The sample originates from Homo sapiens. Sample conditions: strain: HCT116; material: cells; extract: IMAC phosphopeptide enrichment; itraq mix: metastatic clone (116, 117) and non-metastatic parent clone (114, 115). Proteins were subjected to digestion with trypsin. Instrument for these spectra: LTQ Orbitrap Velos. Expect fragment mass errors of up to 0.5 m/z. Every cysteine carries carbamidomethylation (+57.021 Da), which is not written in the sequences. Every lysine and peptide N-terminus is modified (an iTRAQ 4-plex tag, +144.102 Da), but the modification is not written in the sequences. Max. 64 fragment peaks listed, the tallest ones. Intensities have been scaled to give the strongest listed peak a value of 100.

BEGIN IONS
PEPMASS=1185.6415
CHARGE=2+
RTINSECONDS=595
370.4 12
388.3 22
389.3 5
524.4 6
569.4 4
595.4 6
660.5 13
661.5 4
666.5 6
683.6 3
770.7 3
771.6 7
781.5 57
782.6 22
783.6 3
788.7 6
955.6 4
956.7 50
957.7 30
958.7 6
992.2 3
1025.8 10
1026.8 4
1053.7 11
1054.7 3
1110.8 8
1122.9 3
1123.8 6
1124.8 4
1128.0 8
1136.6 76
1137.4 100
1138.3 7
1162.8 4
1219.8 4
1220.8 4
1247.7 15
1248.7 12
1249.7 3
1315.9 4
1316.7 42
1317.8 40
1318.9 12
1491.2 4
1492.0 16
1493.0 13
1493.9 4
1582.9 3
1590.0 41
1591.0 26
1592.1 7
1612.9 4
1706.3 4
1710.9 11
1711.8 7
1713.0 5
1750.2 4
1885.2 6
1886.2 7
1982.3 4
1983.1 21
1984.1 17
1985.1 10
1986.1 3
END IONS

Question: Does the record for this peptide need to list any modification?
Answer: Yes, phosphorylation on S10.

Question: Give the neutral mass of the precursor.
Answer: The neutral mass is 2369.268 Da, from (m/z − 1.00728) × 2.

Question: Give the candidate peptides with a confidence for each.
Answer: HLEAADKGHS(+79.97)PAQKPK
Estimated probability: 0.99
Runners-up: none close

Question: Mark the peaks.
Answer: y2 (388.3), y3 (660.5), y4 (788.7), y6 (956.7), y7 (1123.8), y9 (1317.8), y10 (1590.0), b3 (524.4), b4 (595.4), b5 (666.5), b6 (781.5), b7 (1053.7), b8 (1110.8), b9 (1247.7), b12 (1582.9), b13 (1710.9), b14 (1983.1), y2-18 (370.4), y4-17 (771.6), y7-98 (1025.8), y8-98 (1162.8), y10-98 (1492.0), b10-98 (1316.7), b13-98 (1612.9), b14-98 (1885.2), b15-98 (1982.3), p-98^2 (1136.6), y2 13C (389.3), y3 13C (661.5), b6 13C (782.6), y6 13C (957.7), y7-98 13C (1026.8), b7 13C (1054.7), y7 13C (1124.8), b9 13C (1248.7), y9 13C (1318.9), y10-98 13C (1493.0), y10 13C (1591.0), b13 13C (1711.8), b14-98 13C (1886.2), b14 13C (1984.1)

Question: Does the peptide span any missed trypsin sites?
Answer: Yes: after K7 (1 in all).

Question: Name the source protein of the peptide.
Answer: Zinc finger protein 638 (ZNF638, Q14966), residues 596 to 611.

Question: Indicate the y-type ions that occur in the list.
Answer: y2, y3, y4, y6, y7, y9 and y10.